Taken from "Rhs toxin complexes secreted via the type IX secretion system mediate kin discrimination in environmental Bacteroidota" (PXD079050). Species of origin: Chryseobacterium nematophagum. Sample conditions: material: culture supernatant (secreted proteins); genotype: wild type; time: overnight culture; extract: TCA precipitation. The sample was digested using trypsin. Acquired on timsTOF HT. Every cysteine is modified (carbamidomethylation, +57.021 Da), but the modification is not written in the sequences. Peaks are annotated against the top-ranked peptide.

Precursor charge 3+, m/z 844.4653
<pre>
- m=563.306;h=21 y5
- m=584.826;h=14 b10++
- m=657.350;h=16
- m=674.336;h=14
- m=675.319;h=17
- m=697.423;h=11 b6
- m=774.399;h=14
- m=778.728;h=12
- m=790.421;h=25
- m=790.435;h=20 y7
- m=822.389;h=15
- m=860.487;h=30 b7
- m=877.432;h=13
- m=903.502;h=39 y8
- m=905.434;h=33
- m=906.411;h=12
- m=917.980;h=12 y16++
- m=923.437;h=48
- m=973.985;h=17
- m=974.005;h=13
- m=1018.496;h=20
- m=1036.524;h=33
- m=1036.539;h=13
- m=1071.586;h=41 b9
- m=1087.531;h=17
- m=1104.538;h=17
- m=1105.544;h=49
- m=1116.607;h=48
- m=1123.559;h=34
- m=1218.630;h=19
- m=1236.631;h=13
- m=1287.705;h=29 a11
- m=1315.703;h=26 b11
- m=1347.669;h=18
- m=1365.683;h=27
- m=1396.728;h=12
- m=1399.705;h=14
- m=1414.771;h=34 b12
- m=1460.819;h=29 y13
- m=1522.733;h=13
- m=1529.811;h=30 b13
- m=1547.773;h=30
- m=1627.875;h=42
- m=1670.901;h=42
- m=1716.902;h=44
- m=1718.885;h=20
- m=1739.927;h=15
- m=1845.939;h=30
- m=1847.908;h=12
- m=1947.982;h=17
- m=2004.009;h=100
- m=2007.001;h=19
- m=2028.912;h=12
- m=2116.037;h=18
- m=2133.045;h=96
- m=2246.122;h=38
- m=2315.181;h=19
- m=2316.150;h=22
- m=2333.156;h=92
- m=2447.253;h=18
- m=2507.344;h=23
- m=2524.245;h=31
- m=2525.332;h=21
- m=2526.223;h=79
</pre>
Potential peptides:
* KEVINLYPNPFVN(+0.98)VINITDISK (confidence 80%)
* KEVINLYPNPFVNVINITDISK as its M+1 isotope (confidence 5%)
The extra dalton could be deamidation or an isotope peak.
Protein: T9SS C-terminal target domain-containing protein (D1632_13480, A0A3M7L7M7)
Organism: Chryseobacterium nematophagum